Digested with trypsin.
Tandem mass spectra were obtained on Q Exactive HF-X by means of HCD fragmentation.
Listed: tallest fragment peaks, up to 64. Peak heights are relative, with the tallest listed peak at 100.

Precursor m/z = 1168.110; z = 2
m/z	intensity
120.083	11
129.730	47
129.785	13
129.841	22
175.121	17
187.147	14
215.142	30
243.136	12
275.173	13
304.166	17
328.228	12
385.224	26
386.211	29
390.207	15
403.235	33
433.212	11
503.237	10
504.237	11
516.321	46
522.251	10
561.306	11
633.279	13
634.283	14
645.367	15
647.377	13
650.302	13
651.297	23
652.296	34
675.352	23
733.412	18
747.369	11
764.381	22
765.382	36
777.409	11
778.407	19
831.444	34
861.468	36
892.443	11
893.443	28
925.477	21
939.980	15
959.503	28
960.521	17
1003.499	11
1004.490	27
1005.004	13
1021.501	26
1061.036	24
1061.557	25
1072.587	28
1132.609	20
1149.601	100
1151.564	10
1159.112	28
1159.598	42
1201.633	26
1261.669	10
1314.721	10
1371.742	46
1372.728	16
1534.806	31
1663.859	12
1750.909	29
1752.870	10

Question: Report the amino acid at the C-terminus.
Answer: R (arginine).

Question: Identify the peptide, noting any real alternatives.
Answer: TLLENTEYGLEIQGVNKEER (99%)

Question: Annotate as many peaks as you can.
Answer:
* 175.121 = y1
* 304.166 = y2
* 433.212 = y3
* 561.306 = y4
* 675.352 = y5
* 831.444 = y7
* 959.503 = y8
* 1072.587 = y9
* 1201.633 = y10
* 1314.721 = y11
* 1371.742 = y12
* 1534.806 = y13
* 1663.859 = y14
* 939.980 = y16++
* 1004.490 = y17++
* 1061.036 = y18++
* 215.142 = b2
* 328.228 = b3
* 1021.501 = b9
* 187.147 = a2
* 1159.112 = p-H2O++
* 1159.598 = p-NH3++

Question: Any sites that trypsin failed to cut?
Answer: 1, located after K17.